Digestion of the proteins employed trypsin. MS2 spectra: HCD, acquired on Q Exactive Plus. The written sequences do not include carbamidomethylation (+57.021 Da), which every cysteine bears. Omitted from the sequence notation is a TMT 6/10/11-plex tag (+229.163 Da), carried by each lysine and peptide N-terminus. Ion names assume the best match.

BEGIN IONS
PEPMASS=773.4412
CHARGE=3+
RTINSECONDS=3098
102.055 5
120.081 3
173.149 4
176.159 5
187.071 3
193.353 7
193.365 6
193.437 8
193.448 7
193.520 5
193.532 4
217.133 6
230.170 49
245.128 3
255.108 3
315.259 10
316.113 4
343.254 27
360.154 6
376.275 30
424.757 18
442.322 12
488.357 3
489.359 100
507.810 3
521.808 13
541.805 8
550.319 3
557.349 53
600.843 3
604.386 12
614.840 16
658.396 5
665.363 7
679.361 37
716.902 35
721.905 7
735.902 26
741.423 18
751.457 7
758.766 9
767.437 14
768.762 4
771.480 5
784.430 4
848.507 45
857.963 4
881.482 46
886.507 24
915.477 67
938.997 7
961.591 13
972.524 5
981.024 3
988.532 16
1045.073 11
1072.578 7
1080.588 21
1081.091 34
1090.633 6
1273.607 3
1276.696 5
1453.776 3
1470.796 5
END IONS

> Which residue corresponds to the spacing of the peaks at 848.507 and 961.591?
The residue mass of leucine or isoleucine (L/I) is 113.084, which matches the gap of 113.084.

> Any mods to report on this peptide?
No, nothing to report.

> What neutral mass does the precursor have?
From (m/z − 1.00728) × 3 we get 2317.302 Da.

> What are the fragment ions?
376.275 -> y1; 489.359 -> y2; 604.386 -> y3; 751.457 -> y4; 848.507 -> y5; 424.757 -> y5++; 961.591 -> y6; 1090.633 -> y7; 1276.696 -> y9; 716.902 -> y10++; 881.482 -> y13++; 938.997 -> y14++; 988.532 -> y15++; 343.254 -> b1; 442.322 -> b2; 557.349 -> b3; 658.396 -> b4; 771.480 -> b5; 886.507 -> b6; 521.808 -> b7++; 550.319 -> b8++; 614.840 -> b9++; 679.361 -> b10++; 1470.796 -> b11; 735.902 -> b11++; 784.430 -> b12++; 857.963 -> b13++; 915.477 -> b14++; 541.805 -> b8-NH3++; 1453.776 -> b11-NH3; 315.259 -> a1; 767.437 -> p-H2O+++; 187.071 -> internal GE; 217.133 -> internal PF-CO; 245.128 -> internal PF; 316.113 -> internal GEE; 360.154 -> internal PFD; 102.055 -> immonium E; 120.081 -> immonium F; 230.170 -> intact tag

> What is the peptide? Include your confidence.
LVDTLDRGEELPFDLK - 0.99

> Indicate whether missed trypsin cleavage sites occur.
missed=1; after R7.

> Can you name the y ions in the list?
y1, y2, y3, y4, y5, y6, y7, y9, y10, y13, y14 and y15.

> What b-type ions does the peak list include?
b1, b2, b3, b4, b5, b6, b7, b8, b9, b10, b11, b12, b13 and b14.